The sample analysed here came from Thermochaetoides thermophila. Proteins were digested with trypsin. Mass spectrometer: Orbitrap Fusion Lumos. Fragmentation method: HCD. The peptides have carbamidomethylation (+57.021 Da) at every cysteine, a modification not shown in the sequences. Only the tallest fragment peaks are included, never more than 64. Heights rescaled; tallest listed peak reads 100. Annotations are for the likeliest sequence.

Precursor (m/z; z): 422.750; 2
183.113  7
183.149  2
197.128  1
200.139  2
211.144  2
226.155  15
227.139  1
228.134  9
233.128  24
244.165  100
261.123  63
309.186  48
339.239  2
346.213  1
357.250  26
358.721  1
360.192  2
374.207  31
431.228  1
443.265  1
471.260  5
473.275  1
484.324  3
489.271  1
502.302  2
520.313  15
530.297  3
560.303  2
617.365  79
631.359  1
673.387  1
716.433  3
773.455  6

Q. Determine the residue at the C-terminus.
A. Lysine, i.e. K.

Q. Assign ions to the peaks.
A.
  183.149 internal-LP-CO
  197.128 internal-VP
  200.139 a3
  211.144 internal-LP
  226.155 y2-H2O
  227.139 y2-NH3
  228.134 b3
  233.128 internal-PY-CO
  244.165 y2
  261.123 internal-PY
  309.186 y5 2+
  339.239 y3-H2O
  357.250 y3
  358.721 y6 2+
  360.192 internal-VPY
  374.207 internal-PYL
  471.260 internal-PYLP
  473.275 internal-VPYL
  502.302 y4-H2O
  520.313 y4
  617.365 y5
  716.433 y6
  773.455 y7

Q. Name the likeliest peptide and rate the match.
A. AGVPYLPK
Probability: 99%

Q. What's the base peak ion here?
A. The annotation at m/z 244.165 is y2, which stands for the last 2 residues (PK), charge 1+.

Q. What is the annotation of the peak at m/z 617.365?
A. m/z: 617.365 | Ion: y5 | Description: the last 5 residues (PYLPK), charge 1+

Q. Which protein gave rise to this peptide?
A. Heat shock protein 70-like protein (CTHT_0015230, G0S1X9, Chaetomium thermophilum), residues 669 to 676.